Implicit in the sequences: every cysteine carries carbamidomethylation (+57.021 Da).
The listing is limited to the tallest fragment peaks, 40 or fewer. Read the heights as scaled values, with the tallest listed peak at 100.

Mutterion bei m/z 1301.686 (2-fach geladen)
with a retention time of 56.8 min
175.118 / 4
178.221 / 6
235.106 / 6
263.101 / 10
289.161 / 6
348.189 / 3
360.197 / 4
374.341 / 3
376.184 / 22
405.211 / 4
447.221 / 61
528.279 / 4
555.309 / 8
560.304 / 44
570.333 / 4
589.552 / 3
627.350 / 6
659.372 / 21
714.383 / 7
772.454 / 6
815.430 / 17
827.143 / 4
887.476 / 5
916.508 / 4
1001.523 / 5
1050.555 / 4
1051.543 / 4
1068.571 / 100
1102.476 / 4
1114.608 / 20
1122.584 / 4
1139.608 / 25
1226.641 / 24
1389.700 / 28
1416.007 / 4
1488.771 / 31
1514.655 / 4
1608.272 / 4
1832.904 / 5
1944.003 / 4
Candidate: (+42.01)-GYIAIVLDNIVYSAPGVTSGPIAGGR
Assignment confidence: very likely
Molecular formula: C118H188N30O36; Backbone bonds with an ion: 20 of 25; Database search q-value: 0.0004; Species: Flavobacterium johnsoniae
Fragment annotation: y1 175.118; a2 235.106; b2 263.101; y3 289.161; a3 348.189; y4 360.197; b3 376.184; b4 447.221; b5 560.304; y6 570.333; y7 627.350; b6 659.372; y8 714.383; b7 772.454; y9 815.430; b8 887.476; b9 1001.523; y12-H2O 1050.555; y12-NH3 1051.543; y12 1068.571; b10 1114.608; y13-NH3 1122.584; y13 1139.608; y14 1226.641; y15 1389.700; y16 1488.771; y20 1944.003

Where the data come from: Source organism: Flavobacterium johnsoniae UW101. The sample: strain: UW101; material: soluble fraction; extract: SDS-PAGE gel bands, trypsin digest. Protease for the digest: trypsin. Data were collected on Orbitrap Fusion Lumos.